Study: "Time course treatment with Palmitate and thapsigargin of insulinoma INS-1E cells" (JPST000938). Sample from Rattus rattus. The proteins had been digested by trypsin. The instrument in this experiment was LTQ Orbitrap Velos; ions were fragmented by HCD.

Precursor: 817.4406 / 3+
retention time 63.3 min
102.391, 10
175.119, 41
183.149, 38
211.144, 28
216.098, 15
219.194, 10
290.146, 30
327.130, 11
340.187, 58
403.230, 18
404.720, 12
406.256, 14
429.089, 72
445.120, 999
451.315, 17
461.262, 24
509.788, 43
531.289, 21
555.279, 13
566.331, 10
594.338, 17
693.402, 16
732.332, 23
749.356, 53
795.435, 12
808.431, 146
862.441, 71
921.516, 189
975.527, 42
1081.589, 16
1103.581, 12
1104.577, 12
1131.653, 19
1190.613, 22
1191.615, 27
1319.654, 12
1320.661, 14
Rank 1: [+304.2054]-TSTVDLPIESQLLW[+31.9898]QLDR (90%)
Modified residues: an iTRAQ 8-plex tag on the N-terminus and dioxidation on W14
Molecular formula: C101[13C]7H176N27[15N]O36
Theoretical neutral mass: 2449.3007 Da
Bond coverage: 15 of 17
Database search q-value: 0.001
Protein: Heat shock 70 kDa protein 4 (Hspa4, O88600)
Location: 574-591
Observed mass: 2449.300 Da
Annotation:
102.391, 10 n/a
175.119, 41 y1
183.149, 38 n/a
211.144, 28 n/a
216.098, 15 n/a
219.194, 10 n/a
290.146, 30 y2
327.130, 11 n/a
340.187, 58 int(PIE)
403.230, 18 y3
404.720, 12 n/a
406.256, 14 b1
429.089, 72 n/a
445.120, 999 n/a
451.315, 17 n/a
461.262, 24 n/a
509.788, 43 n/a
531.289, 21 y4
555.279, 13 int(PIESQ)
566.331, 10 n/a
594.338, 17 b3
693.402, 16 b4
732.332, 23 y5-NH3
749.356, 53 y5
795.435, 12 n/a
808.431, 146 b5
862.441, 71 y6
921.516, 189 b6
975.527, 42 y7
1081.589, 16 n/a
1103.581, 12 y8
1104.577, 12 y8 isotope
1131.653, 19 b8
1190.613, 22 y9
1191.615, 27 y9 isotope
1319.654, 12 y10
1320.661, 14 y10 isotope